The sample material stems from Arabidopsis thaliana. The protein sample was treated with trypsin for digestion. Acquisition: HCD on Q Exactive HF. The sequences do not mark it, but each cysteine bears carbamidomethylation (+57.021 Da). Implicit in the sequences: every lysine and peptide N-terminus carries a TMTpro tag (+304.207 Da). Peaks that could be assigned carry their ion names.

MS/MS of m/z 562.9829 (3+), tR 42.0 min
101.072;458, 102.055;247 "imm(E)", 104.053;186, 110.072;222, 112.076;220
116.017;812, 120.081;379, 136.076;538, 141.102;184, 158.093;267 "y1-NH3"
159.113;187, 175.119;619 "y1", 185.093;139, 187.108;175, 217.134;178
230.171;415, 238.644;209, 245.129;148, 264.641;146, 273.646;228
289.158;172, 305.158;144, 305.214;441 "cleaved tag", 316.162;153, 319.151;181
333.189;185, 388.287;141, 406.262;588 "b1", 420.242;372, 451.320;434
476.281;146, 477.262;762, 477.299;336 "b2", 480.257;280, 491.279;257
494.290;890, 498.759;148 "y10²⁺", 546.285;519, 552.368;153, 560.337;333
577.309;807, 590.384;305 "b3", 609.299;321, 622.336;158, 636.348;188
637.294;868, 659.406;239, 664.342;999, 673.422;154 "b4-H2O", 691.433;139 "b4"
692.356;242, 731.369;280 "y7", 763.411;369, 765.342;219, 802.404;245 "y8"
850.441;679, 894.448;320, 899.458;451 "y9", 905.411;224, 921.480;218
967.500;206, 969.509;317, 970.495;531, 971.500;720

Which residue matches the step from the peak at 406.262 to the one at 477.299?
For a gap of 71.037, the match is alanine (A), with residue mass 71.037.

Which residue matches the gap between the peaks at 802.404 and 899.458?
The spacing comes out at 97.054. That corresponds to proline (P), residue mass 97.053.

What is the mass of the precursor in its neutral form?
Using (m/z − 1.00728) × 3, the mass is 1685.927 Da.

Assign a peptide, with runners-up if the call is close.
TALTPPASGSEVPR
ID confidence: very high, 99%

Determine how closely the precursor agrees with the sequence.
A theoretical m/z of 562.9830 puts the error at -0.2 ppm.

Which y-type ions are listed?
y1, y7, y8, y9 and y10.

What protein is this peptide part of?
Putative DNA-binding protein At1g48610 (At1g48610, Q94AD1), residues 4 to 17 (other genes whose proteins hold it: 3).